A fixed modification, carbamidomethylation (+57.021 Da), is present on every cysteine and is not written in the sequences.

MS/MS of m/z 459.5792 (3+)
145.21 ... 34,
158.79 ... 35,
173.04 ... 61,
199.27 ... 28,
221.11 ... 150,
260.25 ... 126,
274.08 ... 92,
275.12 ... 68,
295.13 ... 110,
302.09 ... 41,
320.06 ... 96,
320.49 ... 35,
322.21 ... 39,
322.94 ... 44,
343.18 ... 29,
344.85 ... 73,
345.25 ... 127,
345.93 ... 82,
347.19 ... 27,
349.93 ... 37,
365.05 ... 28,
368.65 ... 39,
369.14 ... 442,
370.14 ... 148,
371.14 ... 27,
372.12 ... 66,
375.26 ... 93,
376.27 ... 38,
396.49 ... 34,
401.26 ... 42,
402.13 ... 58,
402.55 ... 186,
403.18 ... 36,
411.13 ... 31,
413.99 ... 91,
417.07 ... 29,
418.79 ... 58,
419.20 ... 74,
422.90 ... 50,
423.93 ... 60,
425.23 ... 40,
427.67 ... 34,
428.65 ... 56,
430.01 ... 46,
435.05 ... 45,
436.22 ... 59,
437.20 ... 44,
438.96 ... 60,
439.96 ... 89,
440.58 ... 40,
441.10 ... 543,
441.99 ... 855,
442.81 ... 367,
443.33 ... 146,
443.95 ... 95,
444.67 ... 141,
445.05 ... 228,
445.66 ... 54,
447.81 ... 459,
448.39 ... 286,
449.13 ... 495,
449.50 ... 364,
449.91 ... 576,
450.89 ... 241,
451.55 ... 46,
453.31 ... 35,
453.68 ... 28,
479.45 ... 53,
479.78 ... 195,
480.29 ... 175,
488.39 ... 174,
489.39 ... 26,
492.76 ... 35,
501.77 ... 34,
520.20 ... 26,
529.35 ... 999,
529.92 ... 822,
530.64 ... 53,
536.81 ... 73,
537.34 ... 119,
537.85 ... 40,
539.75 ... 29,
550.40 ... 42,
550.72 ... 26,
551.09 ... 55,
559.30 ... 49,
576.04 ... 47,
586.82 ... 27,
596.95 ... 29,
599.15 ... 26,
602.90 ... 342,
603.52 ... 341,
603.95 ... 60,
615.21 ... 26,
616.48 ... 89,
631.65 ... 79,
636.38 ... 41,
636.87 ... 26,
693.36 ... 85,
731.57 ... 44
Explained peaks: 529.35 -> y9 2+, 602.90 -> y10 2+, 479.78 -> y8 2+, 402.55 -> y10 3+, 488.39 -> y4, 260.25 -> y2, 320.06 -> b3, 375.26 -> y3, 616.48 -> y5, 419.20 -> b4, 173.04 -> b2, 489.39 -> y4 13C
Rank 1: DGFVRADQIDLK (confidence 99%)
PTMs: none
Chemical formula: C60H97N17O20
Precursor mass error: +4.5 ppm
Cleavages seen: 7 of 11
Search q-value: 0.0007
From protein: Serine/threonine-protein kinase 52 (CBC2, Q9FGB1)
Taxon: Arabidopsis thaliana
Precursor neutral mass: 1375.716 Da

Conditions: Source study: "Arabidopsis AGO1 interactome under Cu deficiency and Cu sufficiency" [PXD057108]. This sample is of Arabidopsis thaliana origin. Sample details: strain: Col-0; material: seedlings; time: 12 days growth; extract: Strep-Tactin affinity purification of TST-AGO1 complexes. Cleaved with trypsin. Spectra were recorded on Orbitrap Fusion using CID fragmentation. MS2 resolution: low (0.5 m/z tolerance).